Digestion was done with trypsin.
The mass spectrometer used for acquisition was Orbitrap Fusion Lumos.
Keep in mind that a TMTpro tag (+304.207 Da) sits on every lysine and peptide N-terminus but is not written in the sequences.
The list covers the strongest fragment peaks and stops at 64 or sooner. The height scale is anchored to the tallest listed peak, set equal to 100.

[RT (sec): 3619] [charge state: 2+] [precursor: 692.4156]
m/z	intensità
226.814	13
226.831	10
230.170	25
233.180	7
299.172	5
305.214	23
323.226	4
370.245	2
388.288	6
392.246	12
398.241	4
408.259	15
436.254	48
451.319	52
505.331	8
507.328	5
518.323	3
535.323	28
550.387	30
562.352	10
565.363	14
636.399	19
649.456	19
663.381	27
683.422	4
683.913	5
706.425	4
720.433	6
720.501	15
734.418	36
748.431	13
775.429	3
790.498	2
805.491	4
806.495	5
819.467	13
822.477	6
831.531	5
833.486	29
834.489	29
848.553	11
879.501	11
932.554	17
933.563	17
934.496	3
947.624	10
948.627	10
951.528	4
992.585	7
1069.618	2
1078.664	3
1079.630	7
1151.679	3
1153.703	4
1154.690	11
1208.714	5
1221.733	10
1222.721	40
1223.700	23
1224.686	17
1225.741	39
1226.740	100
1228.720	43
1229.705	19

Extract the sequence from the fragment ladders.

Precursor at m/z 692.4156 and 2+, hence neutral mass 1382.817 Da.

y-ion ladder, read starting at the C-terminus, from H2O plus a proton (19.018):
y1 451.319: +432.301 = K(+304.21)
y2 565.363: +114.044 = N
y3 636.399: +71.036 = A
y4 822.477: +186.078 = W
y5 879.501: +57.024 = G
y6 992.585: +113.084 = L/I
Gap from the last y ion to MH+: 391.24 = S with the terminal +304.21

b ions read from the N-terminal end; the starting point is a proton (1.007):
b1 392.246: +391.239 = S with the terminal +304.21
b2 505.331: +113.085 = L/I
b3 562.352: +57.021 = G
b4 748.431: +186.079 = W
b5 819.467: +71.036 = A
Last b ion to whole peptide (MH+, less water): 546.35 = a mass that would fit K(+304.21) + N

matched_peptide = SLGWANK; calculated_mass = 1382.817 Da. These steps cannot tell L from I.

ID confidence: confident, 99%
Peak identities:
| m/z | ion |
|---|---|
| 451.319 | y1 |
| 565.363 | y2 |
| 636.399 | y3 |
| 822.477 | y4 |
| 879.501 | y5 |
| 992.585 | y6 |
| 392.246 | b1 |
| 505.331 | b2 |
| 562.352 | b3 |
| 748.431 | b4 |
| 819.467 | b5 |
| 720.433 | a4 |
| 305.214 | intact tag |